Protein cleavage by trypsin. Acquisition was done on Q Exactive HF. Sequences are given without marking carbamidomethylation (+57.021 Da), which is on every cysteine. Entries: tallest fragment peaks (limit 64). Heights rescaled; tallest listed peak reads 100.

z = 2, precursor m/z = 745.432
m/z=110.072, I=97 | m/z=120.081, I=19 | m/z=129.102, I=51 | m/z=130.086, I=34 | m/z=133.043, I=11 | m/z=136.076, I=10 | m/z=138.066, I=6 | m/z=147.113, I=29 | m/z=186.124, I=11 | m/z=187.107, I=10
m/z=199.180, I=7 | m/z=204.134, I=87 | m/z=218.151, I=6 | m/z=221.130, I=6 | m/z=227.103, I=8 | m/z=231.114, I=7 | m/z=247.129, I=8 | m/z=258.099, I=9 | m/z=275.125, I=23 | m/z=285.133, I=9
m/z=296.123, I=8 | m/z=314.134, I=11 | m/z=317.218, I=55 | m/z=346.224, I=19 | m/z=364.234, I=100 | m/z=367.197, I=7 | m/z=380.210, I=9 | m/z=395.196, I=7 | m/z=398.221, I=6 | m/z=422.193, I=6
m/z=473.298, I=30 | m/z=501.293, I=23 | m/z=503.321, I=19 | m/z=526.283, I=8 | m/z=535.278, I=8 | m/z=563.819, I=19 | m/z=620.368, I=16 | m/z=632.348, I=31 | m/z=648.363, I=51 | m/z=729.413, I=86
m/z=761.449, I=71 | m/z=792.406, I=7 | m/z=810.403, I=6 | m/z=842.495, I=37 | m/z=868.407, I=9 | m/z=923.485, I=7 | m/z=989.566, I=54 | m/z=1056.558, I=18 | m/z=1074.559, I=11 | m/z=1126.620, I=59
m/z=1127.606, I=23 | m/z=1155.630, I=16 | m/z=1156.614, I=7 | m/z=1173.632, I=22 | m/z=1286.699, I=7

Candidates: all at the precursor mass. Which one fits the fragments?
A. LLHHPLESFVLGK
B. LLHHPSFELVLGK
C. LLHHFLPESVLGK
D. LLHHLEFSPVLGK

C.

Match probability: 99%
Peak annotations:
imm. H	110.072
imm. F	120.081
y1-H2O	129.102
y1-NH3	130.086
y1	147.113
y2-H2O	186.124
y2-NH3	187.107
a2	199.180
y2	204.134
int PE	227.103
int HH-CO	247.129
int HH	275.125
int HF	285.133
int PES-H2O	296.123
int PES	314.134
y3	317.218
b3-H2O	346.224
b3	364.234
int HFL	398.221
int HHF	422.193
a4	473.298
b4	501.293
y5	503.321
int PESVL	526.283
int LHHF	535.278
y10^2	563.819
a5	620.368
y11^2	632.348
b5	648.363
y7	729.413
b6	761.449
y8	842.495
y9	989.566
b9-H2O	1056.558
b9	1074.559
y10	1126.620
b10-H2O	1155.630
b10	1173.632